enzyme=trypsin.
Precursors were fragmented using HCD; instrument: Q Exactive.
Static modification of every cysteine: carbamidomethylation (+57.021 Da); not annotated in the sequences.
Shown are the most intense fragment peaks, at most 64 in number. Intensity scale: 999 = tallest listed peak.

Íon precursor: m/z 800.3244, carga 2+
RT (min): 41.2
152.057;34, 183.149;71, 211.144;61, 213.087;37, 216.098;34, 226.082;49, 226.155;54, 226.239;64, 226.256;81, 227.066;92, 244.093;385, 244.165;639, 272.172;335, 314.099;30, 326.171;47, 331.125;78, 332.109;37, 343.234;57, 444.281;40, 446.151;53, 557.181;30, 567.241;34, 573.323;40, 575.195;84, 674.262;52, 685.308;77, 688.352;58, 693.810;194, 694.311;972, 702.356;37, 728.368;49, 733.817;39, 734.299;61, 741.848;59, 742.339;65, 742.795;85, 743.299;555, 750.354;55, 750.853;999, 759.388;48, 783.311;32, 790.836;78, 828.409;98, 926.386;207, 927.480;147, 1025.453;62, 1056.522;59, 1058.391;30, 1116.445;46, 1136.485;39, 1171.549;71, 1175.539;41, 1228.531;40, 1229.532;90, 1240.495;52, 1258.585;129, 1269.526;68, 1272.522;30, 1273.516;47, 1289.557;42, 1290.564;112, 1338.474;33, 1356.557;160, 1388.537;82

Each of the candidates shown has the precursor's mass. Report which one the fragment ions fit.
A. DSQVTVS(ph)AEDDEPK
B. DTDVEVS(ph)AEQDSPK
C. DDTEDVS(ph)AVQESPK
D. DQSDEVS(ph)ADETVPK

D

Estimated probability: 99%
Annotation:
y2 244.165
b2 244.093
y8 926.386
y12 1356.557
y9-H3PO4 927.480
y12-H3PO4 1258.585
y8-H3PO4 828.409
b2-NH3 227.066
b5 575.195
b3 331.125
y11-H3PO4 1171.549
y11 1269.526
y9 1025.453
y13-NH3++ 734.299
y10-H3PO4 1056.522
y6 688.352
y3 343.234
y2-H2O 226.155
b4 446.151
b6 674.262
b2-H2O 226.082
y7 759.388
y5 573.323
y4 444.281
y10-H2O 1136.485
int SDE 332.109
a2 216.098
b12-H2O 1338.474
b5-H2O 557.181
b3-NH3 314.099
b10-H3PO4 1058.391